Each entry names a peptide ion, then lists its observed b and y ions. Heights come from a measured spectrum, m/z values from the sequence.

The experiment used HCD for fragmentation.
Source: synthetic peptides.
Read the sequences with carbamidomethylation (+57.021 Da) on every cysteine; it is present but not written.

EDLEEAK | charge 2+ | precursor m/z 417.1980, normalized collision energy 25
    147.113 270 y1
    218.150 522 y2
    245.077 98 b2
    295.163 360 y5(2+)
    347.193 642 y3
    352.677 34 y6(2+)
    358.161 16 b3
    476.235 999 y4
    487.203 13 b4
    589.319 536 y5
    704.346 149 y6

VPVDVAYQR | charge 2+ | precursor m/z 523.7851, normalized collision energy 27
    175.119 16 y1
    197.128 192 b2
    296.197 27 b3
    303.178 12 y2
    411.224 73 b4
    425.725 8 y7(2+)
    466.241 63 y3
    474.251 999 y8(2+)
    510.292 22 b5
    537.278 144 y4
    581.329 7 b6
    636.346 118 y5
    744.393 3 b7
    751.373 438 y6
    850.442 323 y7
    872.451 2 b8
    947.495 131 y8

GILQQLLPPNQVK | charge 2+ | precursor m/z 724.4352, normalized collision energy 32
    147.113 14 y1
    171.113 41 b2
    246.181 12 y2
    284.197 59 b3
    341.698 10 y6(2+)
    374.240 9 y3
    412.255 38 b4
    488.283 17 y4
    540.314 38 b5
    585.336 66 y5
    653.398 61 b6
    682.388 999 y6
    766.482 28 b7
    795.472 167 y7
    908.556 83 y8
    1036.615 53 y9
    1164.674 19 y10
    1277.758 5 y11

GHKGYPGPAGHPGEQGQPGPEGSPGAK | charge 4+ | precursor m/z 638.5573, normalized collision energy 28
    147.113 8 y1
    195.088 44 b2
    320.664 10 b6(2+)
    323.183 21 b3
    349.174 32 b7(2+)
    371.690 260 y8(2+)
    380.204 8 b4
    397.701 12 b8(2+)
    400.201 20 y9(2+)
    433.219 16 b9(2+)
    448.214 6 b14(3+)
    448.727 999 y10(2+)
    459.256 10 y5
    490.901 48 b15(3+)
    509.908 115 b16(3+)
    512.757 4 y11(2+)
    530.260 41 b11(2+)
    543.267 143 b5
    543.925 33 y17(3+)
    552.594 237 b17(3+)
    584.945 10 b18(3+)
    603.952 9 b19(3+)
    607.297 7 b13(2+)
    645.320 32 y7
    671.818 39 b14(2+)
    697.342 34 b7
    735.847 83 b15(2+)
    742.373 253 y8
    746.855 18 y16(2+)
    764.358 212 b16(2+)
    799.394 117 y9
    815.384 14 y17(2+)
    828.387 728 b17(2+)
    865.432 8 b9
    896.447 405 y10
    905.424 75 b19(2+)
    1059.512 24 b11

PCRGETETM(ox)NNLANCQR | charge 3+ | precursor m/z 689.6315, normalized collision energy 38
    175.119 163 y1
    258.091 29 b2
    289.129 18 y4(2+)
    300.632 48 b5(2+)
    303.178 77 y2
    351.155 52 b6(2+)
    414.192 60 b3
    415.677 69 b7(2+)
    463.208 150 y3
    466.201 142 b8(2+)
    471.213 19 b4
    539.718 60 b9(2+)
    577.251 490 y4
    596.740 56 b10(2+)
    600.256 176 b5
    648.288 999 y5
    653.761 67 b11(2+)
    701.304 87 b6
    710.303 18 b12(2+)
    761.372 357 y6
    830.346 297 b7
    875.415 168 y7
    931.394 125 b8
    989.458 182 y8
    1078.429 42 b9
    1192.472 21 b10

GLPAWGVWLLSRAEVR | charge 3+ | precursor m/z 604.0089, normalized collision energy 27
    171.113 100 b2
    175.119 17 y1
    268.166 39 b3
    274.187 101 y2
    315.688 2 y5(2+)
    339.203 31 b4
    359.204 3 y6(2+)
    415.746 13 y7(2+)
    472.288 17 y8(2+)
    474.267 8 y4
    525.282 32 b5
    565.327 109 y9(2+)
    614.862 55 y10(2+)
    643.372 499 y11(2+)
    681.372 4 b7
    736.412 942 y12(2+)
    771.931 381 y13(2+)
    820.457 999 y14(2+)

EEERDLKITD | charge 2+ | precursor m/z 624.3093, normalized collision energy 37
    134.045 78 y1
    235.092 904 y2
    259.092 53 b2
    330.135 4 b5(2+)
    348.177 44 y3
    388.135 8 b3
    430.745 9 y7(2+)
    450.725 55 b7(2+)
    476.271 34 y4
    495.267 45 y8(2+)
    507.267 434 b8(2+)
    544.236 58 b4
    557.791 104 b9(2+)
    559.788 13 y9(2+)
    589.356 16 y5
    659.263 425 b5
    704.383 5 y6
    772.347 343 b6
    860.484 11 y7
    900.442 999 b7
    989.526 17 y8
    1013.526 105 b8

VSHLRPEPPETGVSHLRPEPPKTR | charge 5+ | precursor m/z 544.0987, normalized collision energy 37
    175.119 365 y1
    187.108 150 b2
    276.167 82 y2
    299.687 149 y5(2+)
    324.167 101 b3
    404.262 88 y3
    410.227 183 b7(2+)
    410.907 110 y10(3+)
    439.918 96 y11(3+)
    458.754 189 b8(2+)
    490.785 83 y8(2+)
    501.314 212 y4
    507.280 73 b9(2+)
    547.327 281 y9(2+)
    571.801 110 b10(2+)
    598.367 504 y5
    600.995 111 y16(3+)
    615.857 338 y10(2+)
    633.346 398 y17(3+)
    659.373 999 y11(2+)
    737.418 321 y13(2+)
    787.942 453 y14(2+)
    798.440 113 y21(3+)
    819.447 168 b7
    824.462 221 y7
    852.463 193 y15(2+)
    900.989 306 y16(2+)

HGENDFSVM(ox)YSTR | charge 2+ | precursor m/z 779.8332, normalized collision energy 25
    175.119 103 y1
    195.088 951 b2
    324.130 394 b3
    363.199 200 y3
    438.173 229 b4
    517.206 134 b9(2+)
    526.262 271 y4
    553.200 823 b5
    673.297 321 y5
    700.269 243 b6
    772.366 115 y6
    787.301 122 b7
    859.398 453 y7
    886.369 159 b8
    1006.466 615 y8
    1033.404 159 b9
    1121.493 208 y9
    1235.536 374 y10
    1364.579 652 y11
    1421.600 999 y12

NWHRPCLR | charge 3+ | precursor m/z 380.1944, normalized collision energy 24
    175.119 79 y1
    288.203 18 y2
    297.648 12 b4(2+)
    301.130 23 b2
    346.175 59 b5(2+)
    351.197 105 y5(2+)
    419.727 999 y6(2+)
    512.767 192 y7(2+)
    545.286 110 y4

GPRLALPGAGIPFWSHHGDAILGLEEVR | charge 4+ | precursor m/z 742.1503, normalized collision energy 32
    155.081 57 b2
    175.119 117 y1
    274.187 122 y2
    304.698 7 b6(2+)
    311.183 9 b3
    323.182 11 y5(2+)
    353.224 40 b7(2+)
    381.735 51 b8(2+)
    403.230 43 y3
    408.235 27 y7(2+)
    417.253 140 b9(2+)
    445.764 465 b10(2+)
    495.304 42 b5
    500.295 44 y9(2+)
    502.306 91 b11(2+)
    532.273 97 y4
    550.832 10 b12(2+)
    608.388 319 b6
    645.357 56 y5
    654.849 60 y12(2+)
    654.999 151 y17(3+)
    680.018 12 b20(3+)
    702.378 361 y6
    723.378 67 y13(2+)
    762.462 72 b8
    766.894 76 y14(2+)
    815.462 239 y7
    833.499 70 b9
    859.934 153 y15(2+)
    890.521 915 b10
    928.546 33 y8
    933.468 84 y16(2+)
    981.995 999 y17(2+)
    984.005 32 b19(2+)
    999.583 290 y9
    1003.605 255 b11
    1019.524 22 b20(2+)
    1038.537 18 y18(2+)
    1067.047 35 y19(2+)
    1102.566 16 y20(2+)
    1114.610 31 y10
    1131.077 17 y21(2+)
    1132.608 13 b22(2+)
    1171.632 158 y11
    1308.691 116 y12
    1445.750 30 y13
    1532.782 16 y14

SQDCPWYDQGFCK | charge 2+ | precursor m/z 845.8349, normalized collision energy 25
    147.113 38 y1
    216.098 307 b2
    307.143 109 y2
    331.125 236 b3
    454.212 33 y3
    491.155 246 b4
    511.233 131 y4
    552.234 4 y8(2+)
    588.208 21 b5
    600.761 159 y9(2+)
    639.292 118 y5
    680.776 179 y10(2+)
    738.290 29 y11(2+)
    754.319 255 y6
    774.288 54 b6
    802.319 21 y12(2+)
    917.382 230 y7
    937.351 50 b7
    1052.378 25 b8
    1103.462 105 y8
    1180.436 22 b9
    1200.514 999 y9
    1237.458 11 b10
    1360.545 157 y10
    1384.526 16 b11
    1475.572 280 y11
    1544.557 6 b12